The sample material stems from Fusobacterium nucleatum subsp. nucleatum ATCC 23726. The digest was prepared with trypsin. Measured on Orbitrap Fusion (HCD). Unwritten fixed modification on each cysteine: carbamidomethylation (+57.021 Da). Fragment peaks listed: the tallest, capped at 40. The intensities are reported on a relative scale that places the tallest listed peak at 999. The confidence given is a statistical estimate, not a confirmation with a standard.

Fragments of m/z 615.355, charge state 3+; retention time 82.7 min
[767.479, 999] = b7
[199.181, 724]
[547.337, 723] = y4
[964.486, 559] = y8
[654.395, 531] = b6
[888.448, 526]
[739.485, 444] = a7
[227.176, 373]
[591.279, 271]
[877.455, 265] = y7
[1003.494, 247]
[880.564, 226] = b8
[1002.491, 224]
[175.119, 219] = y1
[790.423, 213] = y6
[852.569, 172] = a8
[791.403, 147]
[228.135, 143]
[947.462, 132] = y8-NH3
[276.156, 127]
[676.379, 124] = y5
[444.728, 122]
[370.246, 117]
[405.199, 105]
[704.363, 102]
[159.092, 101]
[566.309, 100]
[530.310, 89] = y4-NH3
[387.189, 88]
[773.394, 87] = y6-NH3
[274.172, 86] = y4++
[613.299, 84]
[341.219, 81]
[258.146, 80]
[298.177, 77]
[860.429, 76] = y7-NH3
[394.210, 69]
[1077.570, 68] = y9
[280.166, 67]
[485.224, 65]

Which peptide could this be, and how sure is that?
VLRDLGLLSSNEPFKR (strong, 90%)
Likely also present: ILNPSLWEEK, charge 2, m/z 614.83; its peaks: 227.176 b2, 276.156 y2, 341.219 b3, 405.199 y3, 591.279 y4, 704.363 y5, 888.448 y7, 1002.491 y8